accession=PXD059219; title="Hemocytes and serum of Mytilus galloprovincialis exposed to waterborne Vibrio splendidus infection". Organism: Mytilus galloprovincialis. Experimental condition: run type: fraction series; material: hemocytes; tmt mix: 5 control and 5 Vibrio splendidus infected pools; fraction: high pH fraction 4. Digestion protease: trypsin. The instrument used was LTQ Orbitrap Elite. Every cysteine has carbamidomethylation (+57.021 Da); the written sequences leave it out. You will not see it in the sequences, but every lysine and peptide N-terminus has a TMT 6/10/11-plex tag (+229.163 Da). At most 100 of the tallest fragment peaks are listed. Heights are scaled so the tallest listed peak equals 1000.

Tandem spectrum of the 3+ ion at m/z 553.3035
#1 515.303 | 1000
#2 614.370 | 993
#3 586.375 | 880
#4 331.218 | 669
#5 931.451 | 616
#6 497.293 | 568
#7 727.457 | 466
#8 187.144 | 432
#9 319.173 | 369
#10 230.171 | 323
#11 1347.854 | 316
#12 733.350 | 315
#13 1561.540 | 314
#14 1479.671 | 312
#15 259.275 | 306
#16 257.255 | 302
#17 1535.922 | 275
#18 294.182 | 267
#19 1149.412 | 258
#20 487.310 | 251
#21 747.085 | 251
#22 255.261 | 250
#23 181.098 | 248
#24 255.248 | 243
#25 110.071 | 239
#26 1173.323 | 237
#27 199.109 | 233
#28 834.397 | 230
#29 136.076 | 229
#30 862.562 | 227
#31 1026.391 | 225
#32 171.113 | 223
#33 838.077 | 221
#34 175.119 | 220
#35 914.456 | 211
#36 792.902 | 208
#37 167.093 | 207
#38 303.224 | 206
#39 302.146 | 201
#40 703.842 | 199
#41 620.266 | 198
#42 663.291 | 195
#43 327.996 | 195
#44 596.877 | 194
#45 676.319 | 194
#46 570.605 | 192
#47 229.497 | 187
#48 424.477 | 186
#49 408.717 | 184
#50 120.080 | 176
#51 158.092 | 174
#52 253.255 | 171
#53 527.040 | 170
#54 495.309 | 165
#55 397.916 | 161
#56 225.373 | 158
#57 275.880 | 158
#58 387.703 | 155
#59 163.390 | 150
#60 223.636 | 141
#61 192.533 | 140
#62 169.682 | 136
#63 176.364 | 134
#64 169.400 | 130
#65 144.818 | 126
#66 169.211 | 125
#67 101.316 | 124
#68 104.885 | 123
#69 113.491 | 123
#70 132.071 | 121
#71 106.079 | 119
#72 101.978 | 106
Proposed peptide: TPSVIPTLEGDSGR (firm)
Mods: only the fixed ones
Molecular formula: C68[13C]4H121N18[15N]O25
Explained intensity: 41%
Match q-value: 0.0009
Precursor neutral mass: 1656.889 Da
Order taken from the database: P2-S3, E9-D11, S12-G13
Assignments: 515.30 = b3, 614.37 = b4, 586.38 = a4, 331.22 = b1, 931.45 = y9, 497.29 = b3-H2O, 727.46 = b5, 319.17 = y3, 230.17 = cleaved tag, 733.35 = y7, 487.31 = a3, 834.40 = y8, 175.12 = y1, 303.22 = a1, 302.15 = y3-NH3, 620.27 = y6, 158.09 = y1-NH3